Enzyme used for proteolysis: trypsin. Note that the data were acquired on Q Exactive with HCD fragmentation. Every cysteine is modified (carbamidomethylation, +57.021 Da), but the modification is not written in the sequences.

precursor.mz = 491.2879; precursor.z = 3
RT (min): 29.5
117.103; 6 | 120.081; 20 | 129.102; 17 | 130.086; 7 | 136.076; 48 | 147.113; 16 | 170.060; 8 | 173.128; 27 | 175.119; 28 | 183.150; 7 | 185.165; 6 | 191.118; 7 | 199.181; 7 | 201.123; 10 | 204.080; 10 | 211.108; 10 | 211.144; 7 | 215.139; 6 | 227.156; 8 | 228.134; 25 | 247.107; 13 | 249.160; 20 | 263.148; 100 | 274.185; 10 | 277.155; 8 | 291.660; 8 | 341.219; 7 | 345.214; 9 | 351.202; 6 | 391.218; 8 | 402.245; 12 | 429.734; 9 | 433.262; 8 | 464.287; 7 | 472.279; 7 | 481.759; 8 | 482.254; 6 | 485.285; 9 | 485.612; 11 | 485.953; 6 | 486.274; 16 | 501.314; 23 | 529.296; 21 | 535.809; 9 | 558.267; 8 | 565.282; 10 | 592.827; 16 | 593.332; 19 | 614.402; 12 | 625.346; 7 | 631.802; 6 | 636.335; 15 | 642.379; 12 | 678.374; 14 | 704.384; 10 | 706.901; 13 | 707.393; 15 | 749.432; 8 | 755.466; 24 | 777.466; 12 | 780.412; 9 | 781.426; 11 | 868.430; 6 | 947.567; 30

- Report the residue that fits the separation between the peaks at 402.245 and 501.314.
  A difference of 99.069 is observed; it matches valine (V), residue mass 99.068.

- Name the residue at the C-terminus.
  Residue: arginine (R).

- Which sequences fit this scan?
  * RRPDGIYIVNLR | 0.99

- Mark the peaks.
  175.12 y(1)+, 402.25 y(3)+, 501.31 y(4)+, 614.40 y(5)+, 777.47 y(6)+, 947.57 y(8)+, 263.15 b(4)++, 291.66 b(5)++, 429.73 b(7)++, 486.27 b(8)++, 535.81 b(9)++, 592.83 b(10)++, 565.28 b(5)-NH3+, 678.37 b(6)-NH3+, 485.29 precursor-H2O+++, 485.61 precursor-NH3+++, 228.13 int(NL), 249.16 int(IY-CO), 277.16 int(IY), 136.08 immonium Y, 593.33 b(10)++ 13C

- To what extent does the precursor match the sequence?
  0.0 ppm, based on a calculated m/z of 491.2879.